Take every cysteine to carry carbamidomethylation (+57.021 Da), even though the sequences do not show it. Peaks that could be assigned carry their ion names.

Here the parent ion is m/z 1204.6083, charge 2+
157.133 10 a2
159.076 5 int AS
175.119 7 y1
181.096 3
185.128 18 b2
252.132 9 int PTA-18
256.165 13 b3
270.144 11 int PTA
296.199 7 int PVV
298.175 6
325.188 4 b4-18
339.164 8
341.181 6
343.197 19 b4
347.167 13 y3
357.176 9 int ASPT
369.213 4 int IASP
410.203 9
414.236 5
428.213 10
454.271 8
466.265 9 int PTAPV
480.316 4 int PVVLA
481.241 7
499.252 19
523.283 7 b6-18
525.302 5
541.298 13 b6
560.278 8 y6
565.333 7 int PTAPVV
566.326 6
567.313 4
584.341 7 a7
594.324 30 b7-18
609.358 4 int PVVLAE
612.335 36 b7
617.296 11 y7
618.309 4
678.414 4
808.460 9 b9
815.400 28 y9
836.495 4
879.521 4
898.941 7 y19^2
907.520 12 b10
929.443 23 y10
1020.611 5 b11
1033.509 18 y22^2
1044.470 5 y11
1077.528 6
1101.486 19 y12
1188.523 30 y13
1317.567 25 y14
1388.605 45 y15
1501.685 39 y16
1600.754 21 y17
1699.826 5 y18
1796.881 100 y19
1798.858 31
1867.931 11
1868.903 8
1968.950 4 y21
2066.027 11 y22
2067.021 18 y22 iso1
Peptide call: AIASPTAPVVLAESGDNPTGGGVGDR [0.99]
Share of listed intensity explained: 80%; Bond coverage: 20 of 25; Residues whose order the peaks leave open: A1-I2, P18-T19, G21-V23, G24-D25

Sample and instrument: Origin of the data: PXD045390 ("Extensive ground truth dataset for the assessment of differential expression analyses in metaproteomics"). Proteolysis: trypsin. Fragmentation by HCD; spectra measured on Orbitrap Exploris 480.